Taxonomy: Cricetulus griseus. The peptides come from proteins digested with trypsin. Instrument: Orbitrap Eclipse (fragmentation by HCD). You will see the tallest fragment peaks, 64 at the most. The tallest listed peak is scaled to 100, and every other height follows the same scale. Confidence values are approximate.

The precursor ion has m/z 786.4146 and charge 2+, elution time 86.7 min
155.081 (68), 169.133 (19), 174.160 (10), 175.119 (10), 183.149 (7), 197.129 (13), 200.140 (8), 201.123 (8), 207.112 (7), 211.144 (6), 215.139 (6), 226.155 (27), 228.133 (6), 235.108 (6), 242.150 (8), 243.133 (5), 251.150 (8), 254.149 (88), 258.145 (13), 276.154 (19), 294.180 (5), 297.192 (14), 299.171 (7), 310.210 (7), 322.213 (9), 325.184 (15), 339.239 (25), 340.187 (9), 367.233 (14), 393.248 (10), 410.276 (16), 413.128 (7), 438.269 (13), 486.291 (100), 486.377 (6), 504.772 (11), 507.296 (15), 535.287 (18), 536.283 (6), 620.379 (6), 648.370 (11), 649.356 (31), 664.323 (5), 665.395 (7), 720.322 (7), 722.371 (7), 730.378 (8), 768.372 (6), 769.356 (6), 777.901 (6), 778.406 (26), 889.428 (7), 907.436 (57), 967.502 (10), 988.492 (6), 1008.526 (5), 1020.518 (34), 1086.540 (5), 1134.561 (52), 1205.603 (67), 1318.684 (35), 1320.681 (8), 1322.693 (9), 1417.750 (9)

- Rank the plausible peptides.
  GPVLANIEEYPIEK, very strong

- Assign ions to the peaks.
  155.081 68 b2
169.133 19 int PV-CO
174.160 10 n/a
175.119 10 n/a
183.149 7 int PI-CO
197.129 13 int PV
200.140 8 int NI-CO
201.123 8 n/a
207.112 7 n/a
211.144 6 int PI
215.139 6 int IE-CO
226.155 27 a3
228.133 6 int NI
235.108 6 n/a
242.150 8 n/a
243.133 5 int IE
251.150 8 n/a
254.149 88 b3
258.145 13 y2-H2O
276.154 19 y2
294.180 5 n/a
297.192 14 n/a
299.171 7 int LAN
310.210 7 int PVL
322.213 9 n/a
325.184 15 n/a
339.239 25 a4
340.187 9 int PIE
367.233 14 b4
393.248 10 n/a
410.276 16 a5
413.128 7 n/a
438.269 13 b5
486.291 100 y4
486.377 6 n/a
504.772 11 n/a
507.296 15 n/a
535.287 18 b6-NH3
536.283 6 n/a
620.379 6 n/a
648.370 11 b7-NH3
649.356 31 y5
664.323 5 n/a
665.395 7 b7
720.322 7 n/a
722.371 7 n/a
730.378 8 n/a
768.372 6 n/a
769.356 6 n/a
777.901 6 prec-NH3^2+
778.406 26 n/a
889.428 7 y7-H2O
907.436 57 y7
967.502 10 n/a
988.492 6 n/a
1008.526 5 n/a
1020.518 34 y8
1086.540 5 b10
1134.561 52 y9
1205.603 67 y10
1318.684 35 y11
1320.681 8 n/a
1322.693 9 n/a
1417.750 9 y12

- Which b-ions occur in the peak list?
  b2, b3, b4, b5, b7 and b10.

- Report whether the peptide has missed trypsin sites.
  None.

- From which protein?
  von Willebrand factor A domain-containing protein 8 (Vwa8, G3HGT4), residues 1075 to 1088; it is shared, with other genes numbering 1.